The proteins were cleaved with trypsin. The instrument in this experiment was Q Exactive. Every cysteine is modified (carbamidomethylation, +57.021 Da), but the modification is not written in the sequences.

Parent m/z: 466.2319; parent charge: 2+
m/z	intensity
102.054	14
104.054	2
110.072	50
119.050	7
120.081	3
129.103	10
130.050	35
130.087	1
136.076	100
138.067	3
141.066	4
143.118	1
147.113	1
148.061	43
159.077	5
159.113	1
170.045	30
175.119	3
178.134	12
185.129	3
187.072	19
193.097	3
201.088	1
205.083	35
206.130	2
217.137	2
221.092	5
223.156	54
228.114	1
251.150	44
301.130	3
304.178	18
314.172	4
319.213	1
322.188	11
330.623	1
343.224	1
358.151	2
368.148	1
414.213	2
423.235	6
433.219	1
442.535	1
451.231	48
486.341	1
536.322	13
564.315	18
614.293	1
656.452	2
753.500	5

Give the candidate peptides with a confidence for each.
HIAEIYGE, probability 0.99

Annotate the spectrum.
immonium H 110.072; y1-H2O 130.050; immonium Y 136.076; y1 148.061; IA internal 185.129; y2-H2O 187.072; YG-CO internal 193.097; AE internal 201.088; y2 205.083; YG internal 221.092; a2 223.156; b2 251.150; b3-H2O 304.178; IAE internal 314.172; b3 322.188; y3 368.148; a4 423.235; b4-H2O 433.219; b4 451.231; a5 536.322; b5 564.315

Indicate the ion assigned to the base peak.
The ion immonium Y accounts for m/z 136.076: the immonium ion of tyrosine.

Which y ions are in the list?
y1, y2 and y3.

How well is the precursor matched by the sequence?
Calculated m/z 466.2296 implies an error of +4.9 ppm.

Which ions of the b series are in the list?
b2, b3, b4 and b5.